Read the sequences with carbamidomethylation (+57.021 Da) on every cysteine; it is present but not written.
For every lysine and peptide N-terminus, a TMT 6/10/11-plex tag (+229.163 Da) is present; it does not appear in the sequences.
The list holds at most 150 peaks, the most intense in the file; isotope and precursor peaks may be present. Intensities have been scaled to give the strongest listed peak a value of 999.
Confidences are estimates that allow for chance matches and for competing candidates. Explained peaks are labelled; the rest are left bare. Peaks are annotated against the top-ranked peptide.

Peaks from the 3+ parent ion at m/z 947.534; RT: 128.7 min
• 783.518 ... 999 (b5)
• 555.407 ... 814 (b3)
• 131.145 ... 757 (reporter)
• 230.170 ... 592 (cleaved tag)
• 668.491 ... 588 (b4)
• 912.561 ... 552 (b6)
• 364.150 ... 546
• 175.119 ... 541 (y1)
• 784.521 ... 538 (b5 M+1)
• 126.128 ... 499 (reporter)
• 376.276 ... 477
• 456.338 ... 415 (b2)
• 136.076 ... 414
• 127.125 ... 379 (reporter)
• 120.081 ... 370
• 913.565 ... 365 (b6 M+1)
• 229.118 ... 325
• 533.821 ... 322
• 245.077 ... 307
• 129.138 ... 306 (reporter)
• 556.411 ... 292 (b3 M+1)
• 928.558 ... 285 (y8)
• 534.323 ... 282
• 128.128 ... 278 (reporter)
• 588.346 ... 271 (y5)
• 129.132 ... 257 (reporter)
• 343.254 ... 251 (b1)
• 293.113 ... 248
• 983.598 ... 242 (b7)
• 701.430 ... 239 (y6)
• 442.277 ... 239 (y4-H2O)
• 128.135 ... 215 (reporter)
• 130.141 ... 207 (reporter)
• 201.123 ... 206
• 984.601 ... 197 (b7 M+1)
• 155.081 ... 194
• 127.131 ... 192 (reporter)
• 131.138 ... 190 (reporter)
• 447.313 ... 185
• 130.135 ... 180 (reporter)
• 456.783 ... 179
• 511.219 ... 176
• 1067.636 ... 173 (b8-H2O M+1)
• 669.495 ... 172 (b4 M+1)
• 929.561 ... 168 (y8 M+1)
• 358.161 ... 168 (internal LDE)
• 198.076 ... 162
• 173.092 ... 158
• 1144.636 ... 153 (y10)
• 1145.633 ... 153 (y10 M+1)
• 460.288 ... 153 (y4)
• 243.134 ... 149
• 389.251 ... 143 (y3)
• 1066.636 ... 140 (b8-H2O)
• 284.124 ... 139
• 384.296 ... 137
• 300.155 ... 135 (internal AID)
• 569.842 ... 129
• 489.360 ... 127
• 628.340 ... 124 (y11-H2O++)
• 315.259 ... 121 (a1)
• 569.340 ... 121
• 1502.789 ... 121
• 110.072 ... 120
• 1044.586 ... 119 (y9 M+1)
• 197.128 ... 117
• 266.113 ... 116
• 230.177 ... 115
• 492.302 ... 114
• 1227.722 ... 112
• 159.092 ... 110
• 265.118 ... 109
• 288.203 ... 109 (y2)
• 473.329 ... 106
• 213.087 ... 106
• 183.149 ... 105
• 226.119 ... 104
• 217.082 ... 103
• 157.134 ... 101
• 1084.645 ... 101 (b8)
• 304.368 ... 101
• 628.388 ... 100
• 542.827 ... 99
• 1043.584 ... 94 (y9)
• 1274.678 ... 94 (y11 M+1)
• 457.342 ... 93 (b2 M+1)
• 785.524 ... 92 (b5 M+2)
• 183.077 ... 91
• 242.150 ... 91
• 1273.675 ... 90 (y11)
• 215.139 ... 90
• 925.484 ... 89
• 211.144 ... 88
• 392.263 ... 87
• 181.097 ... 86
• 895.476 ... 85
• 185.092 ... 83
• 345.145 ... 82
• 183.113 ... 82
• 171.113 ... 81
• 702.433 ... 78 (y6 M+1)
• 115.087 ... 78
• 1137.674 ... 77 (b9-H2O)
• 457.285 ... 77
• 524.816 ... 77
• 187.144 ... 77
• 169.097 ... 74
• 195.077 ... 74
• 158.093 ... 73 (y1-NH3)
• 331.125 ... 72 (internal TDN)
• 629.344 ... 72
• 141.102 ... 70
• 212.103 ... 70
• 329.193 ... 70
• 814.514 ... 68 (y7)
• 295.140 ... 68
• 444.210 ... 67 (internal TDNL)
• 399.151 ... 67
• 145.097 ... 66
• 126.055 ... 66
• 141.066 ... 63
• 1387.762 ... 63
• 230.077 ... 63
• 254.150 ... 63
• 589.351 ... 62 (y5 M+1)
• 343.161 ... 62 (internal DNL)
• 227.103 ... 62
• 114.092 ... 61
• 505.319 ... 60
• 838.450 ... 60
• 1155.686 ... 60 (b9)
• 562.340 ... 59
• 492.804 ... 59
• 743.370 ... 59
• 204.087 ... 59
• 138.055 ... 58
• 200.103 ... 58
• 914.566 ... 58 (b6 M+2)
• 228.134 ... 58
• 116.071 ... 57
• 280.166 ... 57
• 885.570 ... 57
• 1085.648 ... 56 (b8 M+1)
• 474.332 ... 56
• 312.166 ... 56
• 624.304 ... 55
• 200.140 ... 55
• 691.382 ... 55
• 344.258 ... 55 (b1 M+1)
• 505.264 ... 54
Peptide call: ILVLDEATAAIDLETDNLIQATIR (very high, 99%)
Modified residues: only the fixed ones; Calculated mass: 2839.5745 Da; Explained intensity: 57%; Protein: ATP-binding cassette sub-family C member 3 (ABCC3, O15438); Taxon: Homo sapiens; Precursor neutral mass: 2839.580 Da

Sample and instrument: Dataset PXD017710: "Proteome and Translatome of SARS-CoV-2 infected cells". The analysed material came from Homo sapiens. Sample conditions: run type: fraction series; material: cells; fraction: 4. The peptides result from digestion with trypsin. Instrument: Q Exactive HF (fragmentation by HCD).